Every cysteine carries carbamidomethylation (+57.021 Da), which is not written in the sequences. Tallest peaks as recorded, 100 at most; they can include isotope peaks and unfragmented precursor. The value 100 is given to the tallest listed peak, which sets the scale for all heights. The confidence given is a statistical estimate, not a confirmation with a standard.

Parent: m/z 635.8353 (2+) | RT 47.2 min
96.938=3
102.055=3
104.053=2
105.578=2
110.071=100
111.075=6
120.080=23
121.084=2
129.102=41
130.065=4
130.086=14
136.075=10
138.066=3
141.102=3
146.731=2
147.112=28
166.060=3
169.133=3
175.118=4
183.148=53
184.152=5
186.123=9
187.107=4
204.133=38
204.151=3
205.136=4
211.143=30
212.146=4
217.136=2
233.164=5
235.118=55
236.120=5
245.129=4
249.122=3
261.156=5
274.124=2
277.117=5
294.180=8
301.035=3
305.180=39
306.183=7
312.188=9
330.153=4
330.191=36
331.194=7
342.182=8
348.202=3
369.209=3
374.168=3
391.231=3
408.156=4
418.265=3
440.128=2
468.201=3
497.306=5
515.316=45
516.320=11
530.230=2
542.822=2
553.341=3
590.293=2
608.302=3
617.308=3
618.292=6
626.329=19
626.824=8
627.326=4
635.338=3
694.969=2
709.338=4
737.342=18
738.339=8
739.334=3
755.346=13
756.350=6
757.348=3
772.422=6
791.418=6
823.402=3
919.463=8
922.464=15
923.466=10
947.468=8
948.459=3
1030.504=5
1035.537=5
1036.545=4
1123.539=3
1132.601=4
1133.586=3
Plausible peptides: {"HPIMFEPLTGK as its M+1 isotope": "90%"}
PTMs: none; Formula: C59H92N14O15S; Backbone bonds with an ion: 9 of 10; Residues the ladder does not order: F5-E6
Peak labels:
110.071 → immonium H
235.118 → b2
183.148 → internal-PI-CO
515.316 → y5
129.102 → y1-H2O
305.180 → y3
204.133 → y2
330.191 → b3-H2O
211.143 → internal-PI
147.112 → y1
120.080 → immonium F
626.329 → prec-H2O²⁺
737.342 → b6-H2O
922.464 → y8
130.086 → y1-NH3
755.346 → b6
516.320 → y5+i
923.466 → y8+i
312.188 → internal-PLT
186.123 → y2-H2O
738.339 → b6-H2O+i
342.182 → internal-PIM
947.468 → b8-H2O
294.180 → internal-PLT-H2O
306.183 → y3+i
331.194 → b3-H2O+i
111.075 → immonium H+i
618.292 → internal-PIMFE
791.418 → y7
756.350 → b6+i
184.152 → internal-PI-CO+i
277.117 → internal-FE
497.306 → y5-H2O
236.120 → b2+i
212.146 → internal-PI+i
408.156 → internal-MFE
205.136 → y2+i
187.107 → y2-NH3
1132.601 → y10
245.129 → internal-IM
249.122 → internal-FE-CO
757.348 → b6+2i
348.202 → b3
102.055 → immonium E
374.168 → internal-FEP
369.209 → internal-PLTG
418.265 → y4
608.302 → b5-H2O
104.053 → immonium M
121.084 → immonium F+i
217.136 → internal-IM-CO

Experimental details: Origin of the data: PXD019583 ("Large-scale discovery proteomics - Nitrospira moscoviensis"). The analysed material came from Nitrospira moscoviensis. Conditions of this sample: run type: fraction series; strain: M-1; genome: NZ_CP011801.1; material: cells; medium: NOB mineral salts medium with nitrite; setting: membrane bioreactor, steady state; extract: soluble protein fraction, high pH reversed-phase fractionated; fraction: high pH fraction 6. Digestion was done with trypsin. Measurements were performed with Q Exactive as the instrument.